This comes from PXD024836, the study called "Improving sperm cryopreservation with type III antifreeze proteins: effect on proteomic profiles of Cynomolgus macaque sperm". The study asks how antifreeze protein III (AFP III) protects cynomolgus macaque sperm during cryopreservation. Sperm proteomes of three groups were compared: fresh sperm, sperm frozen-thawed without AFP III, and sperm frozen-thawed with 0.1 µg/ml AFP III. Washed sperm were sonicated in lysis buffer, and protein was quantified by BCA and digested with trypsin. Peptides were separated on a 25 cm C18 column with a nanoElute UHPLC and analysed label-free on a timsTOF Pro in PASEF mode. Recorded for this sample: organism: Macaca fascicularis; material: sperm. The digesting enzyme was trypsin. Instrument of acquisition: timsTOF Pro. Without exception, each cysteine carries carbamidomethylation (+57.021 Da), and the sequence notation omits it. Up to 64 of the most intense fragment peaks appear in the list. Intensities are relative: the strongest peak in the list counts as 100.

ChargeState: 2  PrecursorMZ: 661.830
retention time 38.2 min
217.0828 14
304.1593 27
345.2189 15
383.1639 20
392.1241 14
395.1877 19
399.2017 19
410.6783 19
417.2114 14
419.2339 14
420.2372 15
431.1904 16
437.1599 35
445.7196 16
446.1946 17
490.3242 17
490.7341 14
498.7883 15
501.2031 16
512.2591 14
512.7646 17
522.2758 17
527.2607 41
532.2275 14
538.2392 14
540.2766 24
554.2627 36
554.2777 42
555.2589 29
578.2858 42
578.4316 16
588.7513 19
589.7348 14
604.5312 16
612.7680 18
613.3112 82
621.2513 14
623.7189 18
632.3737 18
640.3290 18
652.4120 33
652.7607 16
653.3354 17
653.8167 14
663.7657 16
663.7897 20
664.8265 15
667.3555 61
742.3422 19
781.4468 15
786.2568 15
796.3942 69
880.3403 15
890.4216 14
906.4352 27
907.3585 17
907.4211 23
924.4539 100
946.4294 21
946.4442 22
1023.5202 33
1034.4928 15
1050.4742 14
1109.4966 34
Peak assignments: y8 = 924.4539, y11(2+) = 613.3112, y7 = 796.3942, y6 = 667.3555, y5 = 554.2777, b5 = 527.2607, y9 = 1023.5202, b8 = 906.4352, y8-NH3 = 907.4211, b4 = 399.2017, y9(2+) M+1 = 512.7646, b9 = 1034.4928, y9(2+) = 512.2591, y4 = 417.2114
Proposed peptides:
1. PAMVQELHQGGR | 0.99
Modified residues: none | Molecular formula: C55H91N19O17S | Matched intensity: 37% | Backbone bonds with an ion: 8 of 11 | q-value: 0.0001 | Neutral mass: 1321.645 Da | Termini: one end was not made by the enzyme